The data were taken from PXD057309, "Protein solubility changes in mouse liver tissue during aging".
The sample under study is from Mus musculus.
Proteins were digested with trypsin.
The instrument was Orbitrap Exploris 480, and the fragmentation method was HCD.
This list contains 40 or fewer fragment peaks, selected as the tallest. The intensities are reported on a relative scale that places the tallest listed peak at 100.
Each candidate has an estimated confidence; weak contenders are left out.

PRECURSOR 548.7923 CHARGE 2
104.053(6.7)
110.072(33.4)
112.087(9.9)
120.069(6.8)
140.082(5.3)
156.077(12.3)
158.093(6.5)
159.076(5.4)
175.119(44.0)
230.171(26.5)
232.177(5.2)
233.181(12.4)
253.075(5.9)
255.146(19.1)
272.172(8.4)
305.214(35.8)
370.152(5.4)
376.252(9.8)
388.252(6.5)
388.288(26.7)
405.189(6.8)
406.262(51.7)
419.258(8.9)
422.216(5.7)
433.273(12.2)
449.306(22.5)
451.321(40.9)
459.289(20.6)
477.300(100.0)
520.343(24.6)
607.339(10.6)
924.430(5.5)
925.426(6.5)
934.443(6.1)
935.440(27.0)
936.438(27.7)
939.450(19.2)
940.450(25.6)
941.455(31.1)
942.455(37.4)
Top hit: [TMTpro]-NTSMSPR
Probability: 90%
Molecular formula: C38[13C]7H78N12[15N]2O15S; Error: +3.0 ppm; Backbone bonds with an ion: 4 of 6; Protein match: Ubiquitin-conjugating enzyme E2 J1 (Ube2j1, Q9JJZ4); Measured neutral mass: 1095.570 Da; Stretches of unproven order: T2-S3, M4-S5
Matched peaks:
104.053(6.7) [M immonium]
110.072(33.4) [?]
112.087(9.9) [R-NH3 immonium]
120.069(6.8) [?]
140.082(5.3) [?]
156.077(12.3) [?]
158.093(6.5) [y1-NH3]
159.076(5.4) [?]
175.119(44.0) [y1]
230.171(26.5) [?]
232.177(5.2) [?]
233.181(12.4) [?]
253.075(5.9) [?]
255.146(19.1) [y2-NH3]
272.172(8.4) [y2]
305.214(35.8) [cleaved tag]
370.152(5.4) [?]
376.252(9.8) [?]
388.252(6.5) [?]
388.288(26.7) [?]
405.189(6.8) [?]
406.262(51.7) [?]
419.258(8.9) [b1]
422.216(5.7) [?]
433.273(12.2) [?]
449.306(22.5) [?]
451.321(40.9) [?]
459.289(20.6) [?]
477.300(100.0) [?]
520.343(24.6) [?]
607.339(10.6) [b3]
924.430(5.5) [?]
925.426(6.5) [?]
934.443(6.1) [?]
935.440(27.0) [?]
936.438(27.7) [?]
939.450(19.2) [?]
940.450(25.6) [?]
941.455(31.1) [?]
942.455(37.4) [?]